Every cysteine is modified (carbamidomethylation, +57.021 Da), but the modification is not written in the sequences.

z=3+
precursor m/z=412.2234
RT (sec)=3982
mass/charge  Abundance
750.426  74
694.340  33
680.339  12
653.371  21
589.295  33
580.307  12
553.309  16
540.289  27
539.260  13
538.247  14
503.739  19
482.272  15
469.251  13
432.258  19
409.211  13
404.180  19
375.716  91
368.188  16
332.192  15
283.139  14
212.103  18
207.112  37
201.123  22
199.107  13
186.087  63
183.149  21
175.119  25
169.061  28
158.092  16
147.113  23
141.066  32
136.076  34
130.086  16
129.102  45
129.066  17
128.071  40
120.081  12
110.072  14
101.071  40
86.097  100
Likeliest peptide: ANADLPLAHGQK
Match confidence: high, 99%
Modified residues: none
Formula: C53H87N17O17
Monoisotopic mass: 1233.6466 Da
Matched intensity: 55%
Backbone bonds with an ion: 8 of 11
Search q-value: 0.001
Specificity: one end was not made by the enzyme
Order not fixed by the main ion series: A1-N2, A3-D4, G10-Q11
Matched peaks: y1 at 147.113; y3 at 332.192; y4 at 469.251; y5 at 540.289; y6 at 653.371; y7 at 750.426; y7^2+ at 375.716; y8^2+ at 432.258; b2 at 186.087; y1-H2O at 129.102; y1-NH3 at 130.086; b2-NH3 at 169.061; a2 at 158.092; imm(L/I) at 86.097; imm(Q) at 101.071; imm(H) at 110.072

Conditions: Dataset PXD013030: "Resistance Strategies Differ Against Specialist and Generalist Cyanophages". Experimental condition: organism: Synechococcus; treatment: cyanophage infection. Digestion: trypsin. Instrument = Q Exactive; fragmentation = HCD.